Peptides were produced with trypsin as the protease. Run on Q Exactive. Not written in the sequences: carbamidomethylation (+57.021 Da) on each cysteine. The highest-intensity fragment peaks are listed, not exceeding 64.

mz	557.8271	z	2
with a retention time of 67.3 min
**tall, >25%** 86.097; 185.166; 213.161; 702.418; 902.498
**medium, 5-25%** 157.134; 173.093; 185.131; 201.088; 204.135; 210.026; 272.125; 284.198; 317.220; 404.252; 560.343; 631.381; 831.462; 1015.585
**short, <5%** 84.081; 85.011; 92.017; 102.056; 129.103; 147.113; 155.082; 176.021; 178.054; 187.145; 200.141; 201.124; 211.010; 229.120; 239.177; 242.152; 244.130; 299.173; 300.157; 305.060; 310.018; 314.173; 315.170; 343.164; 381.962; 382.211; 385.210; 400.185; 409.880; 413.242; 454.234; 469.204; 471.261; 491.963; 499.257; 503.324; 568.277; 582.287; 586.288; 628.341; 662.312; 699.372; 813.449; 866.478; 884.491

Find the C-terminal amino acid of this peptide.
It is lysine (K).

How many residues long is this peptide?
Residue count: 12.

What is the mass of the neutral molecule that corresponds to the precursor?
Taking the proton mass 1.00728 off the m/z and then multiplying by 2 gives 1113.640 Da.

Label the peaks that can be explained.
147.113 is y1 +K; 204.135 is y2 +G; 317.220 is y3 +L; 404.252 is y4 +S; 503.324 is y5 +V; 560.343 is y6 +G; 631.381 is y7 +A; 702.418 is y8 +A; 831.462 is y9 +E; 902.498 is y10 +A; 1015.585 is y11 +L; 213.161 is b2 +VL; 284.198 is b3 +A; 413.242 is b4 +E; 129.103 is y1-H2O; 813.449 is y9-H2O; 884.491 is y10-H2O; 185.166 is a2; 157.134 is int LA-CO; 173.093 is int AE-CO; 185.131 is int LA; 201.088 is int AE; 201.124 is int SL; 244.130 is int GVS; 272.125 is int AEA; 299.173 is int AAGV; 314.173 is int LAE; 315.170 is int AGVS; 343.164 is int AEAA; 385.210 is int LAEA; 84.081 is immonium K-NH3; 86.097 is immonium L/I; 102.056 is immonium E

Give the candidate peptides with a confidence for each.
#1 VLAEAAGVSLGK (0.99)